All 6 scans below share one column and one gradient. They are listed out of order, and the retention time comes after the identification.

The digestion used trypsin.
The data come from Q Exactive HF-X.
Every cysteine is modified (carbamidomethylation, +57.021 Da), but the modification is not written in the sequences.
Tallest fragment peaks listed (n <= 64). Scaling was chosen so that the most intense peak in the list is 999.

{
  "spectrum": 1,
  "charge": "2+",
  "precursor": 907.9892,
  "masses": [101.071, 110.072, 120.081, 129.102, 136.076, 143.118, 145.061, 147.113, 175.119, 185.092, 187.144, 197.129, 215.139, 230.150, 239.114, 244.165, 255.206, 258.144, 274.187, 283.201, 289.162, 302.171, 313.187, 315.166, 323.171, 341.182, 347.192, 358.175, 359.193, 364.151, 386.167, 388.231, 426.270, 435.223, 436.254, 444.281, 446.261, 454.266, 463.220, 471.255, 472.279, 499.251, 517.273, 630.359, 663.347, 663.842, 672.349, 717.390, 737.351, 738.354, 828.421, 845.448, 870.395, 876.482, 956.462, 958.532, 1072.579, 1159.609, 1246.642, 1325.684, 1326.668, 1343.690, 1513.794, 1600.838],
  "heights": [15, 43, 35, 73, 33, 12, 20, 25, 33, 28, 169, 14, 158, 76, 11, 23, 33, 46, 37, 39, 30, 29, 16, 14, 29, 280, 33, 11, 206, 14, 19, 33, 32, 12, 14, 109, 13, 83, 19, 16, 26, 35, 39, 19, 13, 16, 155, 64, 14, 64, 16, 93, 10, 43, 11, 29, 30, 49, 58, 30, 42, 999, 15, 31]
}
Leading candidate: TISGIPSSNIQSLEVNR, almost certain, 99%
Peak labels: immonium Q 101.071 | int. SG 145.061 | y1 175.119 | int. PS 185.092 | a2 187.144 | b2-18 197.129 | b2 215.139 | int. ISG 258.144 | y2 289.162 | b3 302.171 | int. SNI 315.166 | b4-18 341.182 | b4 359.193 | int. PSSN 386.167 | y3 388.231 | a5 444.281 | b5-18 454.266 | y8-17^2 471.255 | b5 472.279 | int. PSSNI 499.251 | y4 517.273 | y5 630.359 | y12-18^2 663.347 | y12-17^2 663.842 | y12^2 672.349 | y6 717.390 | y7-17 828.421 | y7 845.448 | y8 958.532 | y9 1072.579 | y10 1159.609 | y11 1246.642 | y12-18 1325.684 | y12-17 1326.668 | y12 1343.690 | y14 1513.794 | y15 1600.838
RT: 44.2 min

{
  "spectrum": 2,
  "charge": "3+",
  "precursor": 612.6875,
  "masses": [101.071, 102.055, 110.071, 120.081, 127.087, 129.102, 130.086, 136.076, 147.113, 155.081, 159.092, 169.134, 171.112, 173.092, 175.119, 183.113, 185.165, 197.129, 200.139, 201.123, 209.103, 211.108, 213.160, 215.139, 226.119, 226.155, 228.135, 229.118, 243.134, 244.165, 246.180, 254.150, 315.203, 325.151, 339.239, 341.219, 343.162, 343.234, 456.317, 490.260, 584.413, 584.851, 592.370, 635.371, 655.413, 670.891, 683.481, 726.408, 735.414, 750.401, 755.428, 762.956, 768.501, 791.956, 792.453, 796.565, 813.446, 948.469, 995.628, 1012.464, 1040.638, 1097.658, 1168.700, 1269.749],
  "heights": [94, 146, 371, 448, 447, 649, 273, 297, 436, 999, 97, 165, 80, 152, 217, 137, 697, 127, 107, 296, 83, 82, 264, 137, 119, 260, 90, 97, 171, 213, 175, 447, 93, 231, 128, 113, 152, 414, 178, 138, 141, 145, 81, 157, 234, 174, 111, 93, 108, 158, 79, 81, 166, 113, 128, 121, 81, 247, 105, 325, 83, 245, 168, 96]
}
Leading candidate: GPVLEATAGDELVKLPVK, almost certain, 99%
Peak labels: immonium E 102.055 | a2 127.087 | y1-18 129.102 | y1-17 130.086 | y1 147.113 | b2 155.081 | int. PV-28 169.134 | int. AT 173.092 | int. VL-28 185.165 | int. PV 197.129 | int. VL 213.160 | int. LE-28 215.139 | a3 226.155 | int. LE 243.134 | y2 246.180 | b3 254.150 | int. KLP 339.239 | y3 343.234 | y4 456.317 | y5 584.413 | y11^2 584.851 | y12^2 635.371 | y13^2 670.891 | y6 683.481 | y14-18^2 726.408 | y14^2 735.414 | y15^2 791.956 | y15^2+i 792.453 | y7 796.565 | y9 1040.638 | y10 1097.658 | y11 1168.700 | y12 1269.749
Probably mixed in: EVNLIIQVAPK, 2+, precursor 612.37. Ions: b2 229.118 | y2 244.165 | y3 315.203 | b3 343.162 | y6 655.413 | y7 768.501 | y9 995.628
RT: 47.1 min

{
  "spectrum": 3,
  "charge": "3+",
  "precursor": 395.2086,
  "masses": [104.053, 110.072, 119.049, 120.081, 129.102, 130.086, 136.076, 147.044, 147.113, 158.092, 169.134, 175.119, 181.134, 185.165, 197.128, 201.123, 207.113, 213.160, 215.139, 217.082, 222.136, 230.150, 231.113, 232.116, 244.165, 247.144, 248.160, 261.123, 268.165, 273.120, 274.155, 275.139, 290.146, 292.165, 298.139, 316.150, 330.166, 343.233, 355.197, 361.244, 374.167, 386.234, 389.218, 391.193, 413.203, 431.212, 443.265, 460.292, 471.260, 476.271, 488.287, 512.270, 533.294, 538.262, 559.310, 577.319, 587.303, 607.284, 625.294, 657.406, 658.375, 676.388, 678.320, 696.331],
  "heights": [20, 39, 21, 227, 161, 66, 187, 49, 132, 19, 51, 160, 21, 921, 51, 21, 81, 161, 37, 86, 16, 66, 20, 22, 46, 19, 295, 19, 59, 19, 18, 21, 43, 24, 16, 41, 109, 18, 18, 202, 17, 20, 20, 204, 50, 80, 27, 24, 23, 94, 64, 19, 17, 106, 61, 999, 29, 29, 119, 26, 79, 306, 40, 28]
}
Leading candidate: KYPVASFTDR, almost certain, 99%
Peak labels: immonium F 120.081 | immonium Y 136.076 | y1-17 158.092 | y1 175.119 | y4-17^2 261.123 | int. PVA 268.165 | y2-17 273.120 | b2-18 274.155 | b2-17 275.139 | y2 290.146 | b2 292.165 | int. PVAS 355.197 | y3-17 374.167 | b3 389.218 | y3 391.193 | a4 460.292 | b4-17 471.260 | b4 488.287 | y4 538.262 | y5-18 607.284 | y5 625.294 | y6-18 678.320 | y6 696.331
RT: 23.1 min

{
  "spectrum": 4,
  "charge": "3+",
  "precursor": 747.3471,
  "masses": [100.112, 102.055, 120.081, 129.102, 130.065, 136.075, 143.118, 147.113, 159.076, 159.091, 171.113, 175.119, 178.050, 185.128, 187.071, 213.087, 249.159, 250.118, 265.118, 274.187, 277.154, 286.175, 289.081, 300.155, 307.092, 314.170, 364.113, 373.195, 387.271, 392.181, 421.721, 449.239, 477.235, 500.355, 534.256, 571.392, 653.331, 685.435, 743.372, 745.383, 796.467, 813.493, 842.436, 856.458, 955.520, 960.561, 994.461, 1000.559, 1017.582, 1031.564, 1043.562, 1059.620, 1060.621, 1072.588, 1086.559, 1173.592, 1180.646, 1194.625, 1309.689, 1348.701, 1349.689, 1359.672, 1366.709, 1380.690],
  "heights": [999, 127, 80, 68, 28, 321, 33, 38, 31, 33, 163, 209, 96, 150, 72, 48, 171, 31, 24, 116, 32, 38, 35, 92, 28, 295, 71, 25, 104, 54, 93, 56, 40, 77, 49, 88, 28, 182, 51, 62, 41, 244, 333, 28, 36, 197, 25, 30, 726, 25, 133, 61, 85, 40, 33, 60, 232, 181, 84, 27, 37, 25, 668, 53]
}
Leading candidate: YLDMTEQWSMLPPETKDR, almost certain, 99%
Peak labels: immonium E 102.055 | immonium Y 136.075 | immonium W 159.091 | y1 175.119 | a2 249.159 | b2 277.154 | y6^2 373.195 | b3 392.181 | y7^2 421.721 | y6 745.383 | y7 842.436 | y8 955.520 | y9 1086.559 | y10 1173.592 | y11 1359.672
RT: 52.8 min

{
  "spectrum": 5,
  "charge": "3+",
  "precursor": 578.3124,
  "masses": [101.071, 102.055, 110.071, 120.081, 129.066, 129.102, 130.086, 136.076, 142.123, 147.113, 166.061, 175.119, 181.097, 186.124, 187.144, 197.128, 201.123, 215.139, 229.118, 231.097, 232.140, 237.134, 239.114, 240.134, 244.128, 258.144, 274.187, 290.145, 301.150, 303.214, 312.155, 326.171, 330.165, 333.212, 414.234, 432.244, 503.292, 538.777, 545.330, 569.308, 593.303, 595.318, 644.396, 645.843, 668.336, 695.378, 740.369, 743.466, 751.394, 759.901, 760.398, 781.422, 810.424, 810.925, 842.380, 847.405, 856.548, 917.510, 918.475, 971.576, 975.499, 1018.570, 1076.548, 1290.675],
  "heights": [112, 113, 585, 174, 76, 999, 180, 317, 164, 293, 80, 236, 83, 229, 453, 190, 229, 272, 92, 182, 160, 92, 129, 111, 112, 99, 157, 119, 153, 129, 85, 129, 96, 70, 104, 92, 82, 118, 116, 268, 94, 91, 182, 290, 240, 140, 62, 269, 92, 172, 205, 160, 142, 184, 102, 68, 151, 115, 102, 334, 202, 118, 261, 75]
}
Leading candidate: ITEVTLTGHISYDRK, almost certain, 99%
Peak labels: immonium E 102.055 | immonium H 110.071 | y1-18 129.102 | y1-17 130.086 | immonium Y 136.076 | y1 147.113 | a2 187.144 | b2-18 197.128 | int. VT 201.123 | b2 215.139 | int. EV 229.118 | int. TE 231.097 | y2 303.214 | int. TEV-18 312.155 | b3-18 326.171 | int. TEV 330.165 | y9^2 538.777 | y10^2 595.318 | y11^2 645.843 | y5 668.336 | y12^2 695.378 | y13^2 759.901 | y13^2+i 760.398 | y6 781.422 | y14^2 810.424 | y14^2+i 810.925 | y7 918.475 | y8 975.499 | y9 1076.548 | y11 1290.675
RT: 26.1 min

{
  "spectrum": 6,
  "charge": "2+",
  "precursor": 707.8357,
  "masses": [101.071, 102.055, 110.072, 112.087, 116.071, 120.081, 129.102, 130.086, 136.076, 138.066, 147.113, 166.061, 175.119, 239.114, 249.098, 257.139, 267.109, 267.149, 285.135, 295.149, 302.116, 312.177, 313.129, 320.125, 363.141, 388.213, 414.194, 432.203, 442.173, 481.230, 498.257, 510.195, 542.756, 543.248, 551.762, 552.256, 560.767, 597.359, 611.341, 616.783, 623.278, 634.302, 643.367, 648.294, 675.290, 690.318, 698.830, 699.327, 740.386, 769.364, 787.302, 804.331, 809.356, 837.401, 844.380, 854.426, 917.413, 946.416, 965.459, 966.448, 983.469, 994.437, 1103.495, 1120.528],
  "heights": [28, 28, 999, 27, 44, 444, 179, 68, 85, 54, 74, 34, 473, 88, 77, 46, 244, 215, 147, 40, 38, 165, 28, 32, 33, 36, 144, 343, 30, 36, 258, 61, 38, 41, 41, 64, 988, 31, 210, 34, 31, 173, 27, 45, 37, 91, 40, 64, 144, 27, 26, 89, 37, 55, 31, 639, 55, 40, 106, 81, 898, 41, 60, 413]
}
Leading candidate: FFHENEIWHR, almost certain, 99%
Peak labels: immonium E 102.055 | immonium H 110.072 | immonium R-17 112.087 | immonium F 120.081 | y1 175.119 | int. HE-28 239.114 | int. HE-18 249.098 | int. FH-28 257.139 | int. HE 267.109 | a2 267.149 | int. FH 285.135 | y2 312.177 | b3-18 414.194 | b3 432.203 | y3-17 481.230 | y3 498.257 | int. HENE 510.195 | b8-18^2 543.248 | y8-18^2 551.762 | b8^2 552.256 | y8^2 560.767 | y4 611.341 | y9^2 634.302 | b5 675.290 | precursor-18^2 698.830 | precursor-17^2 699.327 | y5 740.386 | b6-17 787.302 | b6 804.331 | y6-17 837.401 | y6 854.426 | b7 917.413 | y7-18 965.459 | y7-17 966.448 | y7 983.469 | b8 1103.495 | y8 1120.528
RT: 27.2 min